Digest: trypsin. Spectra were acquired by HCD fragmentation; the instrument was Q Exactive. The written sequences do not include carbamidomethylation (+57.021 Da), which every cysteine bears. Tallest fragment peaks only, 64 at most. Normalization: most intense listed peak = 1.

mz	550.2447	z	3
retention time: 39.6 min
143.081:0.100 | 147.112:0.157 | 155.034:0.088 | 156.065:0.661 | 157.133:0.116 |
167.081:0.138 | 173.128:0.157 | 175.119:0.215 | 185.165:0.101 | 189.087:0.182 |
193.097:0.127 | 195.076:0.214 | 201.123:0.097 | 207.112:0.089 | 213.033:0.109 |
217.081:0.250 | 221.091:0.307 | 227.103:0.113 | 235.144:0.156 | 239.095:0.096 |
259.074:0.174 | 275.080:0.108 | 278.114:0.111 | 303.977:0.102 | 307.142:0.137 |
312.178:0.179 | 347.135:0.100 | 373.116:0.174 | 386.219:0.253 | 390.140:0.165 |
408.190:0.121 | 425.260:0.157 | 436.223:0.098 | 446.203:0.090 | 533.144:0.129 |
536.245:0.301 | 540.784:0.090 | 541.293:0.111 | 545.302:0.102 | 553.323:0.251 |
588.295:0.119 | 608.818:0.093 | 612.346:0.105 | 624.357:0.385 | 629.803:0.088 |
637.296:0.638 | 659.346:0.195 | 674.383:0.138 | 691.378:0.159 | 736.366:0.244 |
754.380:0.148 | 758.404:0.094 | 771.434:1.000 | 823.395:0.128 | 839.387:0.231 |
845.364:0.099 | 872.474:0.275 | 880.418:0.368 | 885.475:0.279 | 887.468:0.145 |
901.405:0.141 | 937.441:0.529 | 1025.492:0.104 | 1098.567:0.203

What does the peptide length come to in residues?
Number of residues: 13.

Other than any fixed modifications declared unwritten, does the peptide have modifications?
Yes. On the peptide: oxidation on M2.

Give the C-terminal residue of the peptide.
Arginine (R)

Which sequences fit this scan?
EM(ox)NCPETFAQIHR
Posterior probability: 0.99

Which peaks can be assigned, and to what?
175.119 = y1; 259.074 = b2-H2O; 312.178 = y2; 373.116 = b3-H2O; 386.219 = y6²⁺; 425.260 = y3; 533.144 = b4-H2O; 540.784 = y9-H2O²⁺; 553.323 = y4; 624.357 = y5; 629.803 = y10²⁺; 771.434 = y6; 872.474 = y7; 1098.567 = y9